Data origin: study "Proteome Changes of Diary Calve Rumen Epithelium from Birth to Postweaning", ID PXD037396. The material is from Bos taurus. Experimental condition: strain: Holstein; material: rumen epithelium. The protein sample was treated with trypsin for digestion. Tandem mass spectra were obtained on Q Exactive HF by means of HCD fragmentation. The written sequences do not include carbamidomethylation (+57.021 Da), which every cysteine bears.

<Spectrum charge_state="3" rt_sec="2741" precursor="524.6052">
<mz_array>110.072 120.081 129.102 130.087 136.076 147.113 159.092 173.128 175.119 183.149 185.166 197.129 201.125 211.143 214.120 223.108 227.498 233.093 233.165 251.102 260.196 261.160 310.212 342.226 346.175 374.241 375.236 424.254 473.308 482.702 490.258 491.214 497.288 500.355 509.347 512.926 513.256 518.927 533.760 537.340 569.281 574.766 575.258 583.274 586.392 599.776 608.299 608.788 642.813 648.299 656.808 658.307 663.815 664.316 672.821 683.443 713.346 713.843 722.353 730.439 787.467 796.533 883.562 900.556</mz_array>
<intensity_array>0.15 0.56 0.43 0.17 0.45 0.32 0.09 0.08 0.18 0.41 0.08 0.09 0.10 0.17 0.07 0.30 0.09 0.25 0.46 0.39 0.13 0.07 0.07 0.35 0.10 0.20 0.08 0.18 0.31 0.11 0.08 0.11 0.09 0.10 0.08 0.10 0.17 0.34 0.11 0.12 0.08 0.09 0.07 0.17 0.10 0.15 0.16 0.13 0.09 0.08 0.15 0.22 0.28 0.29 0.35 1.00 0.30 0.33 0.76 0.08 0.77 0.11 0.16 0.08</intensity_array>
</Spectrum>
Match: KVESLQEEIAFLK and a calcium ion in place of two protons (+37.947 Da), position not fixed by the fragments
Confidence: 90%
Annotation:
  120.081 F immonium
  129.102 y1-18
  130.087 y1-17
  147.113 y1
  211.143 b2-17
  260.196 y2
  482.702 b8-17^2
  491.214 b8^2
  518.927 parent-17^3
  574.766 b10-17^2
  583.274 b10^2
  648.299 b11-17^2
  656.808 b11^2
  663.815 y11-18^2
  664.316 y11-17^2
  672.821 y11^2
  713.346 b12^2
  713.843 y12-17^2
  722.353 y12^2